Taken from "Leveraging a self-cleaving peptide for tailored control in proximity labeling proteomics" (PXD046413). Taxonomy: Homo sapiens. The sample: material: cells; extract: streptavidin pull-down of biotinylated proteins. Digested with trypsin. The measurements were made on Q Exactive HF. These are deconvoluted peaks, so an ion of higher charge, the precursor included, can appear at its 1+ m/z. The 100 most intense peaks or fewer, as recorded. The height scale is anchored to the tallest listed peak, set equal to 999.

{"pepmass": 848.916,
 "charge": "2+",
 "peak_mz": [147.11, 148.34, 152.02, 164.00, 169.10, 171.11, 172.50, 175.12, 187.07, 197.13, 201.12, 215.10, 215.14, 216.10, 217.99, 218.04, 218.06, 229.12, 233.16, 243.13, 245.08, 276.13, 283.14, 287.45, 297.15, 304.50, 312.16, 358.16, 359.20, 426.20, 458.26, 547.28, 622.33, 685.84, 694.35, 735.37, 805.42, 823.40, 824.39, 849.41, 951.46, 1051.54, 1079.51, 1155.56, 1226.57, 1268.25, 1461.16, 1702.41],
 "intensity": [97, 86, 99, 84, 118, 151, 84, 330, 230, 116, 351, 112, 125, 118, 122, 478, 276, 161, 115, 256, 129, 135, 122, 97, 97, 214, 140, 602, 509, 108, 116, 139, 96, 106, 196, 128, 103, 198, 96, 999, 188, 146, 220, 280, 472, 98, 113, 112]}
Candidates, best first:
1. LEDIFQQEFSTPSR | confident, 99%
Molecular formula: C75H113N19O26; Explained intensity: 32%; Bond coverage: 9 of 13; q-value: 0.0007; From protein: Sentrin-specific protease 3 (SENP3, Q9H4L4); Position in protein: 343-356; Observed mass: 1695.817 Da; Residues whose order the peaks leave open: L1-E2, S10-T11, P12-S13
Matched peaks: 175.12 [y1], 359.20 [y3], 547.28 [y5], 694.35 [y6], 823.40 [y7], 1079.51 [y9], 1226.57 [y10], 243.13 [b2], 358.16 [b3], 215.14 [a2]